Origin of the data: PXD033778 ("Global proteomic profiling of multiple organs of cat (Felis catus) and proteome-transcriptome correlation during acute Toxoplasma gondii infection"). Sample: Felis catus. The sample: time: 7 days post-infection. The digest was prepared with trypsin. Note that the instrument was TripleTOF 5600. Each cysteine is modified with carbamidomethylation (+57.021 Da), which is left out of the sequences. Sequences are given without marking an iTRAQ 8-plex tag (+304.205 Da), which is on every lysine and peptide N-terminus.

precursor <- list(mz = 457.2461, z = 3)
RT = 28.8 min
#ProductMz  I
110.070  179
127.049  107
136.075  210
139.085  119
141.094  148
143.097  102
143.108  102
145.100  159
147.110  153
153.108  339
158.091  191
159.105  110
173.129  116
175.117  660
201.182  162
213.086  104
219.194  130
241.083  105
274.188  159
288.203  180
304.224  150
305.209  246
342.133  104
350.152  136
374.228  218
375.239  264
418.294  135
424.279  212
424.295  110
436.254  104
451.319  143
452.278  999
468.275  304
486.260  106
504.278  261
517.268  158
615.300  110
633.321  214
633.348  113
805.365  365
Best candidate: FLGDEETVR
Certainty: 99%
PTMs: only the fixed ones; Elemental formula: C53[13C]7H96N15[15N]O20; Precursor error: -2.0 ppm; Share of listed intensity explained: 44%; Cleavages seen: 7 of 8; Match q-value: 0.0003; Residues whose order the peaks leave open: G3-D4
Ions assigned: 452.28 b1, 175.12 y1, 805.37 y7, 375.24 y3, 504.28 y4, 633.32 y5, 424.28 a1, 158.09 y1-NH3, 274.19 y2, 615.30 y5-H2O, 486.26 y4-H2O